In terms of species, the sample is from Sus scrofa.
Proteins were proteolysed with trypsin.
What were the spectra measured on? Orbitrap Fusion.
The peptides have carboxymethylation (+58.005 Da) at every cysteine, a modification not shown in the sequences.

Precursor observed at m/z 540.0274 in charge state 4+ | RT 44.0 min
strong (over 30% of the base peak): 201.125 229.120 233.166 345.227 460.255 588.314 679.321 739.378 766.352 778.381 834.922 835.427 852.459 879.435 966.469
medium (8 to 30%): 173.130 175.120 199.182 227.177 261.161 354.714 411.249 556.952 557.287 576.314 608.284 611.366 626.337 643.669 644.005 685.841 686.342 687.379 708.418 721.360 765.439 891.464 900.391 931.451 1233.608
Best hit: VEFLLNAHSSKDEVQN(deam)AVR (very high)
Precursor error: -2.6 ppm
Backbone bonds with an ion: 13 of 18
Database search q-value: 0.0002
Precursor neutral mass: 2156.080 Da
Order not shown by the fragments: V1-E2, S9-K11, D12-E13, A17-V18
Matched peaks: 175.120 (y1); 201.125 (a2); 229.120 (b2); 345.227 (y3); 460.255 (y4); 556.952 (y15^3); 557.287 (y15^3 iso1); 588.314 (y5); 643.669 (y17^3); 644.005 (y17^3 iso1); 685.841 (y12^2); 686.342 (y12^2 iso1); 687.379 (y6); 721.360 (y13^2); 778.381 (y14^2); 834.922 (y15^2); 835.427 (y15^2 iso1); 891.464 (y16^2); 931.451 (y8); 1233.608 (y11)